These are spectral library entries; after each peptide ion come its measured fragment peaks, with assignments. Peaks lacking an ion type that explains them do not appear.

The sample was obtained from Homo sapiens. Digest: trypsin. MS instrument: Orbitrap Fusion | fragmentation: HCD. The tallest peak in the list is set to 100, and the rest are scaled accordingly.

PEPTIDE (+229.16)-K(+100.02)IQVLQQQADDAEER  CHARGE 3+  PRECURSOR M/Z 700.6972
Mz:158.092, height:8, id:y1-NH3
Mz:175.118, height:29, id:y1
Mz:230.169, height:73, id:tag ion
Mz:242.149, height:20, id:IQ internal
Mz:257.125, height:9, id:QQ internal
Mz:286.185, height:8, id:b2++
Mz:302.099, height:6, id:ADD internal
Mz:304.160, height:22, id:y2
Mz:341.216, height:6, id:IQV internal
Mz:350.215, height:9, id:b3++
Mz:399.752, height:7, id:b4++
Mz:458.280, height:100, id:b1
Mz:504.240, height:30, id:y4
Mz:543.371, height:9, id:a2
Mz:571.362, height:50, id:b2
Mz:619.264, height:26, id:y5
Mz:671.420, height:13, id:a3
Mz:734.293, height:14, id:y6
Mz:770.500, height:13, id:a4
Mz:798.490, height:50, id:b4
Mz:805.332, height:27, id:y7
Mz:911.584, height:14, id:b5
Mz:915.382, height:5, id:y8-H2O
Mz:916.364, height:11, id:y8-NH3
Mz:933.390, height:18, id:y8
Mz:1039.625, height:5, id:b6
Mz:1043.443, height:6, id:y9-H2O
Mz:1044.416, height:14, id:y9-NH3
Mz:1061.447, height:15, id:y9
Mz:1172.476, height:15, id:y10-NH3
Mz:1189.496, height:9, id:y10
Mz:1302.584, height:7, id:y11
Match probability: 90%